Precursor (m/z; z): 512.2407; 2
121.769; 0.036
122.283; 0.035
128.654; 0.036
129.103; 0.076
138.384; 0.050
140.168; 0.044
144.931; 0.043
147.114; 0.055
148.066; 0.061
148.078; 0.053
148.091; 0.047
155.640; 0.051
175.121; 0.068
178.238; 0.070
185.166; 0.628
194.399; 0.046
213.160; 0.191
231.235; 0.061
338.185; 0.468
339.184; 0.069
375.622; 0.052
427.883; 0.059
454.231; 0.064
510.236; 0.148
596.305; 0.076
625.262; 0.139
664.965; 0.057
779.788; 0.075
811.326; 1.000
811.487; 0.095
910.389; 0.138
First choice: LVGEN[+0.9840]GDYR
Reliability: 0.99
PTMs: deamidation on N5
Calculated monoisotopic mass: 1022.4669 Da
Matched intensity: 68%
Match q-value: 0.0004
Source protein: Probable replication factor A 73 kDa subunit (rpa-1, Q19537)
Protein positions: 527-535
Identified fragments:
y1 175.121
y2 338.185
y4 510.236
y5 625.262
y7 811.326
y8 910.389
b2 213.160
a2 185.166

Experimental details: Taxon: Caenorhabditis elegans. About 1,500 worms per replicate were lysed with SDS/guanidinium buffer, sonicated with glass beads, reduced, alkylated and digested by SP3. Label-free DDA HCD nanoLC-MS/MS used a 2 h gradient on a 50 cm C18 column with an Orbitrap Fusion Lumos. Sample conditions: material: whole body; genotype: wild type; treatment: Pseudomonas lurida MYb11; time: 12 h post L4 (young adult); medium: peptone-free medium plates. The proteins had been digested by trypsin. Instrument: Orbitrap Fusion Lumos; fragmentation: HCD.